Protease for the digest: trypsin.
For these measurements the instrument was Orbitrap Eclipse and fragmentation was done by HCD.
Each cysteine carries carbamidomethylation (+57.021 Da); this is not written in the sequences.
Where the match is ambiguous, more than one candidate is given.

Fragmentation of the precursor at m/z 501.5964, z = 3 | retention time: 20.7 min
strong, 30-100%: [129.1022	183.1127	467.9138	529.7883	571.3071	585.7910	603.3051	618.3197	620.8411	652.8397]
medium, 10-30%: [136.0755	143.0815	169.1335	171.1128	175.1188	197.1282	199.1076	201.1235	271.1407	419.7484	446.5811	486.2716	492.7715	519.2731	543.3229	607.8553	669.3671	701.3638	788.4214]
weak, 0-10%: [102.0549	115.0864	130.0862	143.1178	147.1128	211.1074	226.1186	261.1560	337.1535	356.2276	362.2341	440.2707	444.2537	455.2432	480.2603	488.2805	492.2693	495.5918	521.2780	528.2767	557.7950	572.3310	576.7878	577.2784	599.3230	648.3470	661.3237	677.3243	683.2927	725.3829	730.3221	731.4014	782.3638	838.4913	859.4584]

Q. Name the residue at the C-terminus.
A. R (arginine).

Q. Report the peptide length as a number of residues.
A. Its length is 14 residues.

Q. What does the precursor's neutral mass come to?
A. 1501.767 Da, where the mass equals 3 times (m/z − 1.00728).

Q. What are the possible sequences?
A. TPVM[Oxidation]SGSQRPLSAR (very strong, 99%)

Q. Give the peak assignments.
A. a2 = 171.1128, y1 = 175.1188, b2 = 199.1076, y13^3 = 467.9138, precursor-CH4SO^3 = 480.2603, y9^2 = 486.2716, precursor-H2O^3 = 495.5918, y10-NH3^2 = 521.2780, y10^2 = 529.7883, y5 = 543.3229, y11-CH4SO^2 = 571.3071, b11-H2O^2 = 576.7878, y11^2 = 603.3051, y12-CH4SO^2 = 620.8411, y12^2 = 652.8397, y13-CH4SO^2 = 669.3671, y13^2 = 701.3638